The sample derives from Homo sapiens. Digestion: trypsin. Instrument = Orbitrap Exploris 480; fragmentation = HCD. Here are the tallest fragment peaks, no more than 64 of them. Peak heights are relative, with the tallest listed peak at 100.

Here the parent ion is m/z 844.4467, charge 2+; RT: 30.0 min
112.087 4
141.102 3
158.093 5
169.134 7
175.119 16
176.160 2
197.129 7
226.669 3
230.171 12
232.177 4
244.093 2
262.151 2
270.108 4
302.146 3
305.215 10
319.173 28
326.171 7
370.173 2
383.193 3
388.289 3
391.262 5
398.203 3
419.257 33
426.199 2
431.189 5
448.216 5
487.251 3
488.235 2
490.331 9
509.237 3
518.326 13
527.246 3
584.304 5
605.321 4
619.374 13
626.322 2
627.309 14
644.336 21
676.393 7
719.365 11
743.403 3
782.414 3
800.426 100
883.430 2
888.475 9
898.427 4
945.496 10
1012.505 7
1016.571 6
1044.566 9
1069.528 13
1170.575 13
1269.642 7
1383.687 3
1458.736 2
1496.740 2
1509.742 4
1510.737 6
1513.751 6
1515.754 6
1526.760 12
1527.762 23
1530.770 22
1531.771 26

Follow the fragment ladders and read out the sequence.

The precursor ion (m/z 844.4467, charge 2+) has a neutral mass of 1686.879 Da.

From the C-terminus, the y series, with water plus one proton (19.018) as its origin:
y1 175.119: +156.101 = R
y2 262.151: +87.032 = S
y3 319.173: +57.022 = G
y4 448.216: +129.043 = E
y6 644.336: +196.120 = a gap that fits P + V (order open)
y7 743.403: +99.067 = V
y8 800.426: +57.023 = G
y10 1012.505: +212.079 = a gap that fits D + P (order open)
y11 1069.528: +57.023 = G
y12 1170.575: +101.047 = T
y13 1269.642: +99.067 = V
Remaining mass between the last y ion and MH+: 418.24 = N with the terminal +304.21

We read the b series from the N-terminus, starting from a proton (1.007):
b1 419.257: +418.250 = N with the terminal +304.21
b2 518.326: +99.069 = V
b3 619.374: +101.048 = T
b4 676.393: +57.019 = G
b6 888.475: +212.082 = a gap that fits D + P (order open)
b7 945.496: +57.021 = G
b8 1044.566: +99.070 = V

Result: (+304.21)-NVTG[212.082]GV[196.120]EGSR, incomplete where a mass is shown.

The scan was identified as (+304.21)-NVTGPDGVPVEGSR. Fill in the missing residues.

212.082: PD, 212.080 by calculation
196.120: PV, 196.121 by calculation
Calculated mass 1686.886 Da; observed 1686.879 Da.

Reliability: secure, 99%
Explained peaks:
175.119	y1 +R
262.151	y2 +S
319.173	y3 +G
448.216	y4 +E
644.336	y6 +PV
743.403	y7 +V
800.426	y8 +G
1012.505	y10 +PD
1069.528	y11 +G
1170.575	y12 +T
1269.642	y13 +V
419.257	b1 +(+304.21)-N
518.326	b2 +V
619.374	b3 +T
676.393	b4 +G
888.475	b6 +PD
945.496	b7 +G
1044.566	b8 +V
158.093	y1-NH3
302.146	y3-NH3
431.189	y4-NH3
626.322	y6-H2O
627.309	y6-NH3
782.414	y8-H2O
898.427	y9-NH3
391.262	a1
490.331	a2
1016.571	a8
169.134	internal-VP-CO
197.129	internal-VP
270.108	internal-GPD
326.171	internal-PVE
383.193	internal-PVEG
112.087	imm. R-NH3
305.215	intact tag